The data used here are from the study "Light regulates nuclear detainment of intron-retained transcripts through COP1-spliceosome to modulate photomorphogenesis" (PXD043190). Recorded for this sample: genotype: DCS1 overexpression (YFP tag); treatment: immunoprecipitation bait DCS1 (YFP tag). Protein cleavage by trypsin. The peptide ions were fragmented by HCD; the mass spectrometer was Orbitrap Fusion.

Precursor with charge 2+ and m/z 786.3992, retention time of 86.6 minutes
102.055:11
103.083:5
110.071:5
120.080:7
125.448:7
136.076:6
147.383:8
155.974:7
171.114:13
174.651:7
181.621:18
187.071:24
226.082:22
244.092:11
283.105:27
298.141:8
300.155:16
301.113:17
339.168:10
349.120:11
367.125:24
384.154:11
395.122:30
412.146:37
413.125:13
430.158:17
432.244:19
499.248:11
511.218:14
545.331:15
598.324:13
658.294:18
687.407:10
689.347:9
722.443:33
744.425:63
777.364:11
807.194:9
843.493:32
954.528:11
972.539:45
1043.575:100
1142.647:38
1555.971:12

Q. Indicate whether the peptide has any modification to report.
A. Nope.

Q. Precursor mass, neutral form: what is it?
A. 1570.784 Da, the result of (m/z minus 1.00728) times 2.

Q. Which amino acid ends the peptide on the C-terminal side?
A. Lysine, K.

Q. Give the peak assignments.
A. 432.244 = y(4); 545.331 = y(5); 687.407 = y(7); 744.425 = y(8); 843.493 = y(9); 972.539 = y(10); 1043.575 = y(11); 1142.647 = y(12); 244.092 = b(2); 301.113 = b(3); 430.158 = b(4); 954.528 = y(10)-H2O; 226.082 = b(2)-H2O; 283.105 = b(3)-H2O; 412.146 = b(4)-H2O; 413.125 = b(4)-NH3; 511.218 = b(5)-H2O; 102.055 = a(1); 171.114 = internal VA; 187.071 = internal GE; 300.155 = internal EVA

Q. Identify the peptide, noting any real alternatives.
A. {"ENGEVAEVGAALDAVK": 0.99}

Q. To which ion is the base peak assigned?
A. m/z 1043.575 is labelled y(11), which refers to the last 11 residues (AEVGAALDAVK), charge 1+.

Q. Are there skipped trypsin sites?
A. Zero.

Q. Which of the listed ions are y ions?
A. y4, y5, y7, y8, y9, y10, y11 and y12.